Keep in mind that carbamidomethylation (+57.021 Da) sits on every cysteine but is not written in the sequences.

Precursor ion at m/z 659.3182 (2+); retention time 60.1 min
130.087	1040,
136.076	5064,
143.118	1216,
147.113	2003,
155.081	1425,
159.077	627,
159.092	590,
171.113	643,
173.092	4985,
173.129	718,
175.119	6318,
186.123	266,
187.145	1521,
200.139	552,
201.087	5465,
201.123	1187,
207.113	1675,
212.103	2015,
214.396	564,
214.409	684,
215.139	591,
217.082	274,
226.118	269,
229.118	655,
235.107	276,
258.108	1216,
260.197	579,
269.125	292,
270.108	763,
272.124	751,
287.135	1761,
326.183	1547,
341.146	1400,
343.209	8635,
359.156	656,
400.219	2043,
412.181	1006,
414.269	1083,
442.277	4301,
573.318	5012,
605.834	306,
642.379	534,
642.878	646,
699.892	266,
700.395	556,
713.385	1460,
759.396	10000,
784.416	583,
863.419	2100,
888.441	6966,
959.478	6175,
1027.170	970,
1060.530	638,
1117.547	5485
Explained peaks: 175.119 [y1+]; 343.209 [y3+]; 442.277 [y4+]; 573.318 [y5+]; 759.396 [y6+]; 888.441 [y7+]; 959.478 [y8+]; 1060.530 [y9+]; 1117.547 [y10+]; 201.087 [b2+]; 258.108 [b3+]; 359.156 [b4+]; 326.183 [y3-NH3+]; 341.146 [b4-H2O+]; 412.181 [b5-H2O+]; 173.092 [a2+]; 159.077 [int GT]; 159.092 [W immonium]
Peptide matches: {"AEGTAEWMVPAR": "near certain"}
Modified residues: none
Elemental formula: C57H88N16O18S
Calculated monoisotopic mass: 1316.6183 Da
Precursor error: +2.7 ppm
Bonds covered: 9 of 11
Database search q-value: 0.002

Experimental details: Digestion: trypsin. Run on Q Exactive.